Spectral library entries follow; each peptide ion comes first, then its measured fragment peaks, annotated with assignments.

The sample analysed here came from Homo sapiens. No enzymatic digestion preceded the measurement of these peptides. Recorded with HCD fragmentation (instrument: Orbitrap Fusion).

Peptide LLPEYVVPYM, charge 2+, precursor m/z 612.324
86.0963 (36) "immonium L/I"
110.0712 (11)
118.0862 (15)
120.0807 (100)
129.1022 (10)
136.0756 (21) "immonium Y"
150.0583 (12) "y1"
159.1128 (9)
191.1180 (48)
199.1807 (13) "a2"
201.1235 (8)
205.1184 (39)
207.1242 (9)
219.1130 (49)
223.1555 (6)
227.1029 (19)
227.1756 (8) "b2"
233.1286 (15)
235.1192 (55)
251.1505 (8)
261.1236 (11)
313.1221 (8) "y2"
318.2025 (6)
332.1971 (8)
348.2032 (18)
350.1463 (8)
390.1664 (23) "int. PEY"
392.2294 (9)
410.1750 (43) "y3"
435.2350 (6)
447.2244 (16)
461.2404 (8)
461.2874 (18)
463.2304 (12)
489.2349 (19) "int. PEYV"
503.8007 (15)
509.2434 (36) "y4"
510.7975 (6)
554.3139 (21)
560.3081 (6)
574.3715 (16)
576.3148 (17)
588.3031 (17) "int. PEYVV"
603.8459 (8)
643.3923 (5)
647.3514 (7)
661.4046 (12)
681.3353 (6)
681.4303 (6)
689.3985 (17)
701.3867 (8)
715.4026 (38) "b6"
778.4816 (46)
794.4194 (13)
802.4817 (12)
814.4703 (27) "b7"
889.5123 (6)
893.5091 (29) "b8-H2O"
907.5033 (29)
997.4681 (7) "y8"
1006.5927 (40)
1020.5873 (44)
1077.6273 (10)
1107.6172 (10)
P(correct): 0.99